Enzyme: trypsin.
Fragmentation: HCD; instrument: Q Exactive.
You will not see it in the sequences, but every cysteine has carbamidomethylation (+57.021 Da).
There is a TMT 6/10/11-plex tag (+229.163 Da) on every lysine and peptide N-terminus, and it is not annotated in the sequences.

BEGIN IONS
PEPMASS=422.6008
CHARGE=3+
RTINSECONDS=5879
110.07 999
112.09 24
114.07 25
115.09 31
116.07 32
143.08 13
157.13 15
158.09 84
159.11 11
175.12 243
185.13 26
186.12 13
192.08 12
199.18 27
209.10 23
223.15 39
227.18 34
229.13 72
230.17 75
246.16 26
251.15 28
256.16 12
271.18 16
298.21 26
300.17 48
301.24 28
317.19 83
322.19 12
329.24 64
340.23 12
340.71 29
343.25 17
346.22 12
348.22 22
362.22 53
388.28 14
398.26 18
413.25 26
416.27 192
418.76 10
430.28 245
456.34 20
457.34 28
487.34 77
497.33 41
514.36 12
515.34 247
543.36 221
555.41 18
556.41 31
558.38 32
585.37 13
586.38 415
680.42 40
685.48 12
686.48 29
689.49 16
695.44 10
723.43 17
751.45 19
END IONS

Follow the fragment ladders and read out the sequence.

The precursor m/z of 422.6008 at charge 3+ translates to a neutral mass of 1264.781 Da.

Starting from water plus a proton (19.018), the y series reads from the C-terminus:
y1 175.12: +156.10 = R
y2 246.16: +71.04 = A
y3 317.19: +71.03 = A
y4 430.28: +113.09 = L/I
y5 543.36: +113.08 = L/I
y6 680.42: +137.06 = H
y7 751.45: +71.03 = A
Step from the last y ion to MH+: 514.34 = an open gap

b series read N-terminus first; origin at a proton (1.007):
b1 329.24: +328.23 = V with the terminal +229.16
b2 416.27: +87.03 = S
b3 515.34: +99.07 = V
b4 586.38: +71.04 = A
b5 723.43: +137.05 = H

The matched sequence, VSVAHLLAAR, has a theoretical mass of 1264.782 Da. Telling L from I takes more than these masses.

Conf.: 0.99
Identified fragments: 175.12 y1, 246.16 y2, 317.19 y3, 430.28 y4, 543.36 y5, 680.42 y6, 340.71 y6++, 751.45 y7, 329.24 b1, 416.27 b2, 515.34 b3, 586.38 b4, 723.43 b5, 362.22 b5++, 418.76 b6++, 158.09 y1-NH3, 229.13 y2-NH3, 300.17 y3-NH3, 413.25 y4-NH3, 398.26 b2-H2O, 497.33 b3-H2O, 301.24 a1, 388.28 a2, 487.34 a3, 558.38 a4, 695.44 a5, 115.09 int(AA-CO), 143.08 int(AA), 157.13 int(LA-CO), 185.13 int(LA), 199.18 int(LL-CO), 209.10 int(AH), 223.15 int(HL-CO), 227.18 int(LL), 251.15 int(HL), 256.16 int(LAA), 298.21 int(LLA), 322.19 int(AHL), 110.07 imm. H, 112.09 imm. R-NH3, 230.17 tag ion